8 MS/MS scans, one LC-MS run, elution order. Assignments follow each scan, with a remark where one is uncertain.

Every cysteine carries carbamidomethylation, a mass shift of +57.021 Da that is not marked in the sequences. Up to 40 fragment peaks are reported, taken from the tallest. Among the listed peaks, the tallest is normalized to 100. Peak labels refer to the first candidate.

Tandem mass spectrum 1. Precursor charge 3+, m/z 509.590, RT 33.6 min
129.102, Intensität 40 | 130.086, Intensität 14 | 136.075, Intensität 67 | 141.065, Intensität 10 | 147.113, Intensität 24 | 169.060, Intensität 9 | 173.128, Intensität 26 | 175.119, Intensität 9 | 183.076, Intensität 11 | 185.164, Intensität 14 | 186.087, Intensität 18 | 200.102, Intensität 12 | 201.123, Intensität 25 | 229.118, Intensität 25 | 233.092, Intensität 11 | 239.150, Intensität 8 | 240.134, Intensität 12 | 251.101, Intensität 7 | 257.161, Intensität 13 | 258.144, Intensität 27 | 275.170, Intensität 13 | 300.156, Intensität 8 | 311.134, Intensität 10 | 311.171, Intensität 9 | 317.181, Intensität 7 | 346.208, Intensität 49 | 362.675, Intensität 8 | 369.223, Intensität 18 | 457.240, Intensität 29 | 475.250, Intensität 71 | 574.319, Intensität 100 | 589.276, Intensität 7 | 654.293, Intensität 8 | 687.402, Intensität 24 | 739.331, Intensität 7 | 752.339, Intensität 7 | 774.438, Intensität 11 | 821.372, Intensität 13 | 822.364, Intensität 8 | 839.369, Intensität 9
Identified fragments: 147.113 -> y1+; 275.170 -> y2+; 346.208 -> y3+; 475.250 -> y4+; 574.319 -> y5+; 687.402 -> y6+; 774.438 -> y7+; 186.087 -> b2+; 589.276 -> b6+; 752.339 -> b7+; 839.369 -> b8+; 129.102 -> y1-H2O+; 130.086 -> y1-NH3+; 257.161 -> y2-H2O+; 258.144 -> y2-NH3+; 457.240 -> y4-H2O+; 169.060 -> b2-NH3+; 173.128 -> internal-SL-CO; 200.102 -> internal-AQ; 201.123 -> internal-SL; 229.118 -> internal-VE; 233.092 -> internal-SY-H2O; 251.101 -> internal-SY; 300.156 -> internal-VEA; 136.075 -> imm(Y)
Leading candidate: ANMKGSYSLVEAQK at M+1 - 90%
Calculated mass: 1524.7606 Da | Order not fixed by the main ion series: A1-N2, M3-S6

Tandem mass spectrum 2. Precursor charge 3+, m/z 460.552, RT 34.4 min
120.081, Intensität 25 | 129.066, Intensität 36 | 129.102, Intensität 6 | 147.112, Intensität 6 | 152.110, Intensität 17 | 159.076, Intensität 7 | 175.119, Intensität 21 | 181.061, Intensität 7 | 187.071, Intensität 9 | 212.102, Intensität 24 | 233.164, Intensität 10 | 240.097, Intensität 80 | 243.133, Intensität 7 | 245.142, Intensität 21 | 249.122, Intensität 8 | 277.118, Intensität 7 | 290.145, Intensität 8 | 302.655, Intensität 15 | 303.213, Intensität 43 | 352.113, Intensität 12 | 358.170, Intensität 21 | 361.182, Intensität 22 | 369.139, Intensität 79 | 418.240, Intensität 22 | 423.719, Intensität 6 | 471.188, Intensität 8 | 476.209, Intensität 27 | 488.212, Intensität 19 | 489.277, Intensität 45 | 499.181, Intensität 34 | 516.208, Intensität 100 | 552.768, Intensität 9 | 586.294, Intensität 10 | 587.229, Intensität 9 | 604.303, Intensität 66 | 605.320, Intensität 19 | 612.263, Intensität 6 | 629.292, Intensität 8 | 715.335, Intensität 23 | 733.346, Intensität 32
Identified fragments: 147.112 -> y1+; 303.213 -> y2+; 152.110 -> y2++; 418.240 -> y3+; 489.277 -> y4+; 245.142 -> y4++; 604.303 -> y5+; 302.655 -> y5++; 733.346 -> y6+; 423.719 -> y7++; 129.102 -> y1-H2O+; 586.294 -> y5-H2O+; 715.335 -> y6-H2O+; 358.170 -> y6-H2O++; 552.768 -> y9-H2O++; 240.097 -> b2-H2O+; 369.139 -> b3-H2O+; 516.208 -> b4-H2O+; 629.292 -> b5-H2O+; 159.076 -> internal-DA-CO; 187.071 -> internal-DA; 243.133 -> internal-LE; 249.122 -> internal-EF-CO; 277.118 -> internal-EF; 120.081 -> imm(F)
Leading candidate: [Acetyl]-SQEFLEDADRK - 99%
Calculated mass: 1378.6365 Da | Order not fixed by the main ion series: S1-F4

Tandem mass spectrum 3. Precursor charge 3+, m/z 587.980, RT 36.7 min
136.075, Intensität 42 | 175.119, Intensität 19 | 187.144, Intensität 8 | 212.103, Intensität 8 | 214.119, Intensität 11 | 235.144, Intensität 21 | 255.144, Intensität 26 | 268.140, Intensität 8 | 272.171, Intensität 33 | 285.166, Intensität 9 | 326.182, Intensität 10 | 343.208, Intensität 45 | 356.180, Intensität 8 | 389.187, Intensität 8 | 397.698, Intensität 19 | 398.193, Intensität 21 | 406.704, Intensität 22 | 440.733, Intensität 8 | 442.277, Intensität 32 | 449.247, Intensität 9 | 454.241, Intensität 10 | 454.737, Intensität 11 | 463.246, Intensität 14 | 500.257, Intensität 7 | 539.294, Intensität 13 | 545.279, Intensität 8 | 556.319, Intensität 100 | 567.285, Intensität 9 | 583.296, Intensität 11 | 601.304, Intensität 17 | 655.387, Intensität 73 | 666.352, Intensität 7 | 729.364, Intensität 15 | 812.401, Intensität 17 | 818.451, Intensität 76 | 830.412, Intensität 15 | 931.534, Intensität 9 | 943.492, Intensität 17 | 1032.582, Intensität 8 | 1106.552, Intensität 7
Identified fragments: 175.119 -> y1+; 272.171 -> y2+; 343.208 -> y3+; 442.277 -> y4+; 556.319 -> y5+; 655.387 -> y6+; 818.451 -> y7+; 931.534 -> y8+; 1032.582 -> y9+; 285.166 -> b2+; 500.257 -> b4+; 601.304 -> b5+; 729.364 -> b6+; 830.412 -> b7+; 943.492 -> b8+; 1106.552 -> b9+; 255.144 -> y2-NH3+; 326.182 -> y3-NH3+; 539.294 -> y5-NH3+; 666.352 -> y12-NH3++; 268.140 -> b2-NH3+; 583.296 -> b5-H2O+; 356.180 -> b6-H2O++; 812.401 -> b7-H2O+; 406.704 -> b7-H2O++; 463.246 -> b8-H2O++; 214.119 -> internal-VN; 136.075 -> imm(Y)
Leading candidate: QRQSTQTLYVNVAPR at M+1 - 90%
Calculated mass: 1759.9329 Da | Order not fixed by the main ion series: Q1-R2, Q3-S4

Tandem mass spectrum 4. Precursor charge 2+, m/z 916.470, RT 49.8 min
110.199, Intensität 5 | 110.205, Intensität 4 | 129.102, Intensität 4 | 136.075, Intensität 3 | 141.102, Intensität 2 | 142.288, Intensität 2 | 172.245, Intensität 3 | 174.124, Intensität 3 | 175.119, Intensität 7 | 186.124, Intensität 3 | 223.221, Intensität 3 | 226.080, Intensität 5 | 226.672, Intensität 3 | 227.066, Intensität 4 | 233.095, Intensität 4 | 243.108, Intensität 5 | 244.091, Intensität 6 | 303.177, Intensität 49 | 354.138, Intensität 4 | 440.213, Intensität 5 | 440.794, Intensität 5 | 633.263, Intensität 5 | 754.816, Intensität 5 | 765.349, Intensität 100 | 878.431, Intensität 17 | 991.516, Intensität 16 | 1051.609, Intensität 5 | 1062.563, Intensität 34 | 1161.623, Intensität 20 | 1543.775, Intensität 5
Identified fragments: 175.119 -> y1+; 303.177 -> y2+; 765.349 -> y6+; 878.431 -> y7+; 991.516 -> y8+; 1062.563 -> y9+; 1161.623 -> y10+; 226.080 -> internal-EN-H2O; 243.108 -> internal-NQ; 244.091 -> internal-EN; 136.075 -> imm(Y)
Leading candidate: GQENQLVALIPYSDQR at M+1 - 90%
Calculated mass: 1829.9272 Da | Order not fixed by the main ion series: G1-L6, P11-D14

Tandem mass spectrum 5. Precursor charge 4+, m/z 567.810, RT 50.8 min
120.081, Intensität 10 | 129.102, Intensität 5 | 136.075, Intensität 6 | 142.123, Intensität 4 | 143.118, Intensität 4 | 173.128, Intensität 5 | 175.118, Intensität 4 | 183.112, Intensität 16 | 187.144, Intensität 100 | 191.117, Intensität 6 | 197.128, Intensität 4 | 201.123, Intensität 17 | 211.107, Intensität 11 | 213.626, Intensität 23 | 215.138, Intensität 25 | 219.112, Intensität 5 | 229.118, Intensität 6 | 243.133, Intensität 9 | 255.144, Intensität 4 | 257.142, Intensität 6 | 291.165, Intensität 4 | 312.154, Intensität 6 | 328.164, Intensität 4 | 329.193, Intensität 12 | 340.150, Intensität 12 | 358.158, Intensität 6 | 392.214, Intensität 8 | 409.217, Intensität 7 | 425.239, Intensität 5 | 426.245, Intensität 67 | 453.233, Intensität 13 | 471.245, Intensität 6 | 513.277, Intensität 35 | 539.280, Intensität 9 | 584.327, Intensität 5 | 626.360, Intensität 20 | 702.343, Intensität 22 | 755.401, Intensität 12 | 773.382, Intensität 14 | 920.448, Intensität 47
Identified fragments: 175.118 -> y1+; 329.193 -> y3+; 426.245 -> y4+; 213.626 -> y4++; 513.277 -> y5+; 257.142 -> y5++; 626.360 -> y6+; 755.401 -> y7+; 229.118 -> b2+; 358.158 -> b3+; 471.245 -> b4+; 584.327 -> b5+; 255.144 -> y2-NH3+; 409.217 -> y4-NH3+; 211.107 -> b2-H2O+; 340.150 -> b3-H2O+; 453.233 -> b4-H2O+; 201.123 -> a2+; 215.138 -> internal-EL-CO; 243.133 -> internal-EL; 120.081 -> imm(F)
Leading candidate: EVELIVQEKPFTVEISPGPR at M+1 - 80%; else EVELIVQ[Deamidated]EKPFTVEISPGPR - 10%

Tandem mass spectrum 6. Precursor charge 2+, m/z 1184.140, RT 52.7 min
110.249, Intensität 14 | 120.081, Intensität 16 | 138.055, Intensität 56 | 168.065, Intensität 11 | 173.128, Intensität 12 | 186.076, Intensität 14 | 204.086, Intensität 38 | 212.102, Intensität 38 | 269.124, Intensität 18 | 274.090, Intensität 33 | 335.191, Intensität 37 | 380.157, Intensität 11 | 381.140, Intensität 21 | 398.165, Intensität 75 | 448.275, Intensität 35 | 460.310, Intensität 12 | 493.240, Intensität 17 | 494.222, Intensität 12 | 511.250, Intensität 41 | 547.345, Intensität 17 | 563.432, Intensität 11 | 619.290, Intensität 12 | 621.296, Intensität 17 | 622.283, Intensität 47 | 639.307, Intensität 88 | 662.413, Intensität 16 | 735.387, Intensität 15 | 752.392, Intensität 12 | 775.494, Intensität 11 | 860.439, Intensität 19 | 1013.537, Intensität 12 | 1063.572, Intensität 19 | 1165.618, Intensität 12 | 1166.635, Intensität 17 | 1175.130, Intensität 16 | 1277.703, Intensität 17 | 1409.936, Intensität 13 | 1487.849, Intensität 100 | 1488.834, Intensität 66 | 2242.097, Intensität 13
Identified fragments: 335.191 -> y3+; 448.275 -> y4+; 662.413 -> y6+; 775.494 -> y7+; 1277.703 -> y12+; 1487.849 -> y14+; 1063.572 -> y20++; 639.307 -> b6+; 752.392 -> b7+; 493.240 -> b5-NH3+; 621.296 -> b6-H2O+; 622.283 -> b6-NH3+; 1175.130 -> prec-H2O++; 212.102 -> internal-PN; 269.124 -> internal-PNG; 398.165 -> internal-PNGE; 511.250 -> internal-PNGEL
Leading candidate: QLPNGELQPLSENATLTLISTK - 90%
Calculated mass: 2366.2693 Da | Order not fixed by the main ion series: Q1-L2, P3-E6, P9-L10, S11-T15, T17-L18, S20-K22

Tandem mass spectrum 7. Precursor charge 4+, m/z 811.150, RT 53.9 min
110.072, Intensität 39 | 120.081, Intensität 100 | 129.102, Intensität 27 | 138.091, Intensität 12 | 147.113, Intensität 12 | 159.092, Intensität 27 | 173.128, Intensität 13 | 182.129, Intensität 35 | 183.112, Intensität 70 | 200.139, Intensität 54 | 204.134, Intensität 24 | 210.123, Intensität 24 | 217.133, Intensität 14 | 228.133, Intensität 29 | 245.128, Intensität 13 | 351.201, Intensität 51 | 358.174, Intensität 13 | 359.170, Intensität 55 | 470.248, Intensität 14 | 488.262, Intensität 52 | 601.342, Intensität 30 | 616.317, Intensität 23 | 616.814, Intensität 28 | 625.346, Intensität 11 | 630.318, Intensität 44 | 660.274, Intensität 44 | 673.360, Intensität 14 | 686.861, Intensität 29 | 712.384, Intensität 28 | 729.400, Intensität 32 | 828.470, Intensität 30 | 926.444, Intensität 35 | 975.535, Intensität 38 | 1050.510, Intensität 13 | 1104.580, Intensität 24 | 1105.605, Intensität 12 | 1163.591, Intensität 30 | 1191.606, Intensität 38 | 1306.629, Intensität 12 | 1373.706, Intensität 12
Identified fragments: 147.113 -> y1+; 204.134 -> y2+; 351.201 -> y3+; 488.262 -> y4+; 601.342 -> y5+; 729.400 -> y6+; 828.470 -> y7+; 975.535 -> y8+; 1104.580 -> y9+; 1191.606 -> y10+; 1306.629 -> y11+; 926.444 -> y15++; 228.133 -> b2+; 129.102 -> y1-H2O+; 470.248 -> y4-H2O+; 712.384 -> y6-NH3+; 210.123 -> b2-H2O+; 358.174 -> b3-NH3+; 630.318 -> b11-H2O++; 1373.706 -> b12-NH3+; 686.861 -> b12-H2O++; 200.139 -> a2+; 217.133 -> internal-PF-CO; 245.128 -> internal-PF; 110.072 -> imm(H); 120.081 -> imm(F); 159.092 -> imm(W)
Leading candidate: QVFGQTTIHQHIPFN[Deamidated]WDSEFVQLHFGK - 85%; else QVFGQ[Deamidated]TTIHQHIPFNWDSEFVQLHFGK - 5%; else QVFGQTTIHQ[Deamidated]HIPFNWDSEFVQLHFGK - 5%
Calculated mass: 3240.5781 Da | Order not fixed by the main ion series: Q1-V2, F3-I12, P13-W16

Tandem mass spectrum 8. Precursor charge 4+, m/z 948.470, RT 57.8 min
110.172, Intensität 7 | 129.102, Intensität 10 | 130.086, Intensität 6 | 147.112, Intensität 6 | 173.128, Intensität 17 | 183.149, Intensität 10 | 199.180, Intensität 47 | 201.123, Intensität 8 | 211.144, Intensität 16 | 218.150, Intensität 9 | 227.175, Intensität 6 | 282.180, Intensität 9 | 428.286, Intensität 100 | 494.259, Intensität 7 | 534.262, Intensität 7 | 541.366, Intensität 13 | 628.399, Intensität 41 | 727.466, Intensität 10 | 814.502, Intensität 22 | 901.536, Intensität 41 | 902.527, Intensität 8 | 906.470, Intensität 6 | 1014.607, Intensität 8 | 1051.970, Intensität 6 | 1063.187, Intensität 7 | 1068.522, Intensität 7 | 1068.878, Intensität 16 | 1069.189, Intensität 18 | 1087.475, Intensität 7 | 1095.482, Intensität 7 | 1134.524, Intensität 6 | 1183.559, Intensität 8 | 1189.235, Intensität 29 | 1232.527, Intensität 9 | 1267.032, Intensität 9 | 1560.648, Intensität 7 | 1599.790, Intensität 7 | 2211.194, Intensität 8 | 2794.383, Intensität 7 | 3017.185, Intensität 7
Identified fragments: 147.112 -> y1+; 218.150 -> y2+; 428.286 -> y4+; 541.366 -> y5+; 628.399 -> y6+; 727.466 -> y7+; 814.502 -> y8+; 901.536 -> y9+; 1014.607 -> y10+; 1068.522 -> y29+++; 227.175 -> b2+; 129.102 -> y1-H2O+; 130.086 -> y1-NH3+; 201.123 -> y2-NH3+; 199.180 -> a2+; 183.149 -> internal-LP-CO; 211.144 -> internal-LP; 282.180 -> internal-PLA
Leading candidate: LLDNMAEFFRPTEQDLQHGNSMNSLSSVSLPLAK at M+1 - 85%
Calculated mass: 3788.8502 Da | Order not fixed by the main ion series: D3-M5, A6-S24, P31-L32

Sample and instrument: Sample species: Homo sapiens. The digest was prepared with trypsin. Note that fragmentation was by HCD.